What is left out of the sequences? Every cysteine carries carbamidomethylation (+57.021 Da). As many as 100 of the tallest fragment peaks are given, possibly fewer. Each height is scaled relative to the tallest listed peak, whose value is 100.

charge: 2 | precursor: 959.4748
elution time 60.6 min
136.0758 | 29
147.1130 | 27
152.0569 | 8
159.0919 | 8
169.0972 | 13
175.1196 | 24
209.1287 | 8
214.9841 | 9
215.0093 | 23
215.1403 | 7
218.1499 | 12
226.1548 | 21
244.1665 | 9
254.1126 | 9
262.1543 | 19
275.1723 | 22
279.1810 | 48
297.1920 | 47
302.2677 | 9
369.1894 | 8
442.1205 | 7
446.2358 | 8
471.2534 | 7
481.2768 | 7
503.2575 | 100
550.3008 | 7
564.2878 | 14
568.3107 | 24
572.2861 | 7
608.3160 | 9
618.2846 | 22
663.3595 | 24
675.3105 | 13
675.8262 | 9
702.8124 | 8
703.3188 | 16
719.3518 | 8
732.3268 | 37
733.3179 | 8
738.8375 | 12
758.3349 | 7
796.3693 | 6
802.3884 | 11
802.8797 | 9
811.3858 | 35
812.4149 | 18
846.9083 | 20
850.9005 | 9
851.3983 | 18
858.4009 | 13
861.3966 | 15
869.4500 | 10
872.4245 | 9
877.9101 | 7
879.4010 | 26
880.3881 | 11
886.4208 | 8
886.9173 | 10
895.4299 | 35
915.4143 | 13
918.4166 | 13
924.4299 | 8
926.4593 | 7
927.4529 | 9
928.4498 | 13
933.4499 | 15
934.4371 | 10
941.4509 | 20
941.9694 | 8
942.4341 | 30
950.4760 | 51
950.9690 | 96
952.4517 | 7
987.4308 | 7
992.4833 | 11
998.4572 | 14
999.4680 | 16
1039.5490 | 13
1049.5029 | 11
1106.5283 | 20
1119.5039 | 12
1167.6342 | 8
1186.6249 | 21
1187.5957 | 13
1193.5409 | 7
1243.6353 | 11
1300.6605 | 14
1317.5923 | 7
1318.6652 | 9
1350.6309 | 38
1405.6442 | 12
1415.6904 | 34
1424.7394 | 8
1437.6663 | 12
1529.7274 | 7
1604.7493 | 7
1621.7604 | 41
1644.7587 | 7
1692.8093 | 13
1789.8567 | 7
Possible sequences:
  KPAPSSPFGGLFGGN[Deamidated]GGNGAK - firm
Molecular formula: C85H128N24O27
Theoretical neutral mass: 1916.9381 Da
Share of listed intensity explained: 64%
Bond coverage: 18 of 20
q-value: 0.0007
Protein match: Uncharacterized protein (Esi_0283_0013, D8LK88)
Protein's organism: Ectocarpus siliculosus
Precursor neutral mass: 1916.935 Da
Matched peaks:
147.1130: y1
169.0972: PA internal
209.1287: b2-NH3
218.1499: y2
226.1548: b2
275.1723: y3
279.1810: b3-H2O
297.1920: b3
446.2358: y5
481.2768: b5
503.2575: y6
550.3008: b6-H2O
568.3107: b6
618.2846: y7
675.3105: y8
675.8262: y15 2+
719.3518: y16 2+
732.3268: y9
802.3884: y18-H2O 2+
802.8797: y18-NH3 2+
811.3858: y18 2+
812.4149: b8
846.9083: y19 2+
850.9005: b19 2+
851.3983: b19 2+ M+1
869.4500: b9
877.9101: b20-NH3 2+
879.4010: y10
886.4208: b20 2+
886.9173: y20-NH3 2+
895.4299: y20 2+
926.4593: b10
950.4760: p-H2O 2+
950.9690: p-NH3 2+
992.4833: y11
1039.5490: b11
1049.5029: y12
1106.5283: y13
1186.6249: b12
1243.6353: b13
1300.6605: b14
1350.6309: y15
1415.6904: b15
1437.6663: y16
1529.7274: b17
1604.7493: y18-NH3
1621.7604: y18
1692.8093: y19
1789.8567: y20

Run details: Taxon: Ectocarpus siliculosus. Experimental condition: strain: Ec32; material: histones from isolated nuclei; extract: acid-extracted histones, SDS-PAGE gel band, protease digest. The proteins underwent trypsin digestion. The instrument was Q Exactive HF-X, and the fragmentation method was HCD.